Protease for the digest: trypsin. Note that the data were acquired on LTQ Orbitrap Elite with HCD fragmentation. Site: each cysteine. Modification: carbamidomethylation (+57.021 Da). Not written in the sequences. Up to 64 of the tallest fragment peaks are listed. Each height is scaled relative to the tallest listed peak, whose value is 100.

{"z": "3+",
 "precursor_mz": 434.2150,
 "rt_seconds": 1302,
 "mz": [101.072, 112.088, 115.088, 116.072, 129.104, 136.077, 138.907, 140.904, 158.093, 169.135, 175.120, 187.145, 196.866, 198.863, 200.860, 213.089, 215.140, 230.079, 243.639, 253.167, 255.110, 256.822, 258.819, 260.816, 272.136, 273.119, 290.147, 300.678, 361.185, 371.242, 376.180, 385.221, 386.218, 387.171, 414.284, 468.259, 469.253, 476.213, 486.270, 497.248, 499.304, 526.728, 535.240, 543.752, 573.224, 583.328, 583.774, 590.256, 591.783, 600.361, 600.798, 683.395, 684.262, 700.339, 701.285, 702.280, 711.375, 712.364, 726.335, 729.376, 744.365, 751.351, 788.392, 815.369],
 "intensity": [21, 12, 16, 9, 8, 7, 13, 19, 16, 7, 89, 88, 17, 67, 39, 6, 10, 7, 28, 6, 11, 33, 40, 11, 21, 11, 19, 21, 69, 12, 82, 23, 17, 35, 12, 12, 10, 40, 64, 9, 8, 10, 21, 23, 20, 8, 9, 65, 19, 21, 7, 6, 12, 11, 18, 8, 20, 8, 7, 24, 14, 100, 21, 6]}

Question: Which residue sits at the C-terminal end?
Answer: R, that is, arginine.

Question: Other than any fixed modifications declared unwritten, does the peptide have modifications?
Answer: No.

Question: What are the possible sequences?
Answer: TLRDPQNDADR, 99%

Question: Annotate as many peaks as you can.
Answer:
101.072,imm Q
112.088,imm R-NH3
158.093,y1-NH3+
175.120,y1+
187.145,a2+
213.089,internal-DP
215.140,b2+
230.079,internal-ND
243.639,b4++
272.136,y2-H2O+
273.119,y2-NH3+
290.147,y2+
361.185,y3+
371.242,b3+
385.221,internal-LRD
468.259,b4-H2O+
476.213,y4+
486.270,b4+
497.248,b9-H2O++
535.240,y9-NH3++
543.752,y9++
573.224,y5-NH3+
583.328,b5+
590.256,y5+
591.783,y10-NH3++
701.285,y6-NH3+
815.369,y7+

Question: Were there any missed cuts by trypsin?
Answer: Yes, 1: after R3.

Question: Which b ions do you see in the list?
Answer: b2, b3, b4 and b5.

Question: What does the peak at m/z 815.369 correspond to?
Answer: The ion at m/z 815.369 is y7+, corresponding to the last 7 residues (PQNDADR), charge 1+.

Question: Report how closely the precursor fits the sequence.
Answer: The expected m/z is 434.2129, making the error +4.9 ppm.